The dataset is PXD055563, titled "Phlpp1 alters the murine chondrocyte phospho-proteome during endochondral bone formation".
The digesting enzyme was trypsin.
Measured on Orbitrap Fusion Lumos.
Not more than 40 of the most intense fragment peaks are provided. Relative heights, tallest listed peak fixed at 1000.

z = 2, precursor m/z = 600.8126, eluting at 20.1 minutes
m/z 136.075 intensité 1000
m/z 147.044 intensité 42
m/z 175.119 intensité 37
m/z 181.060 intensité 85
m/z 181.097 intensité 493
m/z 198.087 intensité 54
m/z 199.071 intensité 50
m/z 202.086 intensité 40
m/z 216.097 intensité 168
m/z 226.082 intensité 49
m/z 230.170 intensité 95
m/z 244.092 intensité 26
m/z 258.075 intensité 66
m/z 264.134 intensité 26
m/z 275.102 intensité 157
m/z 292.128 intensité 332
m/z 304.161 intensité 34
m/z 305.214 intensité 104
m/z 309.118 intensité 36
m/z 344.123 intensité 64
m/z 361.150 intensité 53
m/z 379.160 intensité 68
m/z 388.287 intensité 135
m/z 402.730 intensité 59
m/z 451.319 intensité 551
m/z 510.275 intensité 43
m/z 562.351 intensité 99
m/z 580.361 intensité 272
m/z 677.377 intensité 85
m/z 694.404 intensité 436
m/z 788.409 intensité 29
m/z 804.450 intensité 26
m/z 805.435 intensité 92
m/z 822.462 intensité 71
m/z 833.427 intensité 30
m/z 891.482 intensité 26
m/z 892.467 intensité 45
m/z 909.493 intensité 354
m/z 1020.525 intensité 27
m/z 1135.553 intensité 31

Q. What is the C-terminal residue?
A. Lysine, written K.

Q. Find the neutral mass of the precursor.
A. Using (m/z − 1.00728) × 2, the mass is 1199.611 Da.

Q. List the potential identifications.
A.
  YQSQNEK[+304.2071] - 99%

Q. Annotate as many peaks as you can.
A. 136.075 (immonium Y), 198.087 (internal-QS-H2O), 216.097 (internal-QS), 226.082 (internal-NE-H2O), 244.092 (internal-NE), 264.134 (a2), 275.102 (b2-NH3), 292.128 (b2), 305.214 (tag ion), 361.150 (b3-H2O), 379.160 (b3), 402.730 (y4-H2O++), 451.319 (y1), 510.275 (y6-H2O++), 562.351 (y2-H2O), 580.361 (y2), 677.377 (y3-NH3), 694.404 (y3), 804.450 (y4-H2O), 805.435 (y4-NH3), 822.462 (y4), 891.482 (y5-H2O), 892.467 (y5-NH3), 909.493 (y5), 1020.525 (y6-NH3)

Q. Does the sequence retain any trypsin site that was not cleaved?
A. There are none.